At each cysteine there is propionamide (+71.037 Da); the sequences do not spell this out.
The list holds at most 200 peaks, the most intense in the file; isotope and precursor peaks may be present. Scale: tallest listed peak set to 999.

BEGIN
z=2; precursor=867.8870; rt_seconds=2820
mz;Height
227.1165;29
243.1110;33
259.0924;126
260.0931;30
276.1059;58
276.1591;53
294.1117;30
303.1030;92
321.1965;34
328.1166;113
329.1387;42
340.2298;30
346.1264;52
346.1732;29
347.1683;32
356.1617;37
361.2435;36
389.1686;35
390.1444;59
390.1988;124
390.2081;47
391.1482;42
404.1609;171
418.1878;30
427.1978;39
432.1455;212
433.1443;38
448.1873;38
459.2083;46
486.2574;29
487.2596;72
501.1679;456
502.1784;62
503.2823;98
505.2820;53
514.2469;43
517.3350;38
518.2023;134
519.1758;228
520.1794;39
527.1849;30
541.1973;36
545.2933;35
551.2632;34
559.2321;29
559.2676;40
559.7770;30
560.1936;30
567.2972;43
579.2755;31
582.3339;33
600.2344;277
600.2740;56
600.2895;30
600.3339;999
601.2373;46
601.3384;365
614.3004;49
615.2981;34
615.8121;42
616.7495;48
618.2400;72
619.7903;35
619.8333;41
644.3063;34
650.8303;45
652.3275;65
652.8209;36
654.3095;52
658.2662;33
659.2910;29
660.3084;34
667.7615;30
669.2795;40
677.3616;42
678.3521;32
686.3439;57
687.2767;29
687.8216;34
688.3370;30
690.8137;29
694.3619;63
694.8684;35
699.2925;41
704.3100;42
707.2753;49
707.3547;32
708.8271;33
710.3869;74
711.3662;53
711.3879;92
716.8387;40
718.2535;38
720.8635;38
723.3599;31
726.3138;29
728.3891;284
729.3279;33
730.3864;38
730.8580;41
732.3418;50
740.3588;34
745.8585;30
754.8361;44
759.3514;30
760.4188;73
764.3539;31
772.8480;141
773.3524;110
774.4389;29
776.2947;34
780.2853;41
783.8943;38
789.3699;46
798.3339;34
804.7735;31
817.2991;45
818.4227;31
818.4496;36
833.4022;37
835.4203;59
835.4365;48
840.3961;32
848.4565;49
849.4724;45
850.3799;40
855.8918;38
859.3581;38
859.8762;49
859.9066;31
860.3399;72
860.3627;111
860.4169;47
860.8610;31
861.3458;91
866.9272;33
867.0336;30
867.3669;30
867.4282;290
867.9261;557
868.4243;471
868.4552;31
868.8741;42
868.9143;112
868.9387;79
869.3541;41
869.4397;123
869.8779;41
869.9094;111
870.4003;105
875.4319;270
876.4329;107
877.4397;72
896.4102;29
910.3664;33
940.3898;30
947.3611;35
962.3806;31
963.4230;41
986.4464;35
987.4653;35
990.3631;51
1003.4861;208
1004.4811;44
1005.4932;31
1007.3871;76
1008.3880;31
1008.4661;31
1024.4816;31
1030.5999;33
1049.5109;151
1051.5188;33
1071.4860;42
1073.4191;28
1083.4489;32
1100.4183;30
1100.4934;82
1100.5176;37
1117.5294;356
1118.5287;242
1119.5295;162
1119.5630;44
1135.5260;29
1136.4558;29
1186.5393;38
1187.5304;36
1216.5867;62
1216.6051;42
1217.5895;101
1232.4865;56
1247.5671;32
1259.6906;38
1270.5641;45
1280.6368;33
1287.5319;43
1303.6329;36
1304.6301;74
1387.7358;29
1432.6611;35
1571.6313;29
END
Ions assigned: 243.1110 -> NQ internal, 259.0924 -> EE internal, 260.0931 -> EE internal isotope, 276.1591 -> y2, 303.1030 -> b2, 328.1166 -> EES-H2O internal, 346.1264 -> EES internal, 390.1444 -> NQM(ox) internal, 390.1988 -> y3, 404.1609 -> QM(ox)Q internal, 432.1455 -> b3, 486.2574 -> y4-NH3, 501.1679 -> b4-H2O, 503.2823 -> y4, 518.2023 -> NQM(ox)Q internal, 519.1758 -> b4, 520.1794 -> b4 isotope, 559.2676 -> y9++, 582.3339 -> y5-H2O, 600.2344 -> b5-H2O, 600.2895 -> y10-NH3++, 600.3339 -> y5, 601.3384 -> y5 isotope, 618.2400 -> b5, 652.3275 -> y11++, 710.3869 -> y6-H2O, 711.3662 -> y6-NH3, 716.8387 -> y12++, 728.3891 -> y6, 772.8480 -> y13-NH3++, 773.3524 -> y13-NH3++ isotope, 859.3581 -> prec-NH3++, 860.3399 -> b7, 875.4319 -> y7, 876.4329 -> y7 isotope, 877.4397 -> y7 2nd isotope, 986.4464 -> y8-NH3, 990.3631 -> b8-NH3, 1003.4861 -> y8, 1004.4811 -> y8 isotope, 1005.4932 -> y8 2nd isotope, 1007.3871 -> b8, 1008.3880 -> b8 isotope, 1100.4934 -> y9-NH3, 1117.5294 -> y9, 1118.5287 -> y9 isotope, 1119.5295 -> y9 2nd isotope, 1216.6051 -> y10, 1232.4865 -> b10, 1303.6329 -> y11, 1432.6611 -> y12, 1571.6313 -> b13-NH3
Best hit: (ac)-MEESVNQM(ox)QPLNEK, probability 0.99
Modifications: acetylation on the N-terminus and oxidation on M8
Formula: C70H115N19O28S2
Calculated monoisotopic mass: 1733.7600 Da
Precursor error: -0.3 ppm
Explained intensity: 47%
Source protein: RNA-binding protein RO60 (RO60, P10155)
Species: Homo sapiens
Stretches of unproven order: M1-E2, E13-K14

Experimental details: Derived from Homo sapiens. Experimental condition: material: cerebral cortex; clinical group: chronic traumatic encephalopathy; extract: sarkosyl-insoluble fraction. Proteolysis was carried out with trypsin. The instrument was timsTOF Pro.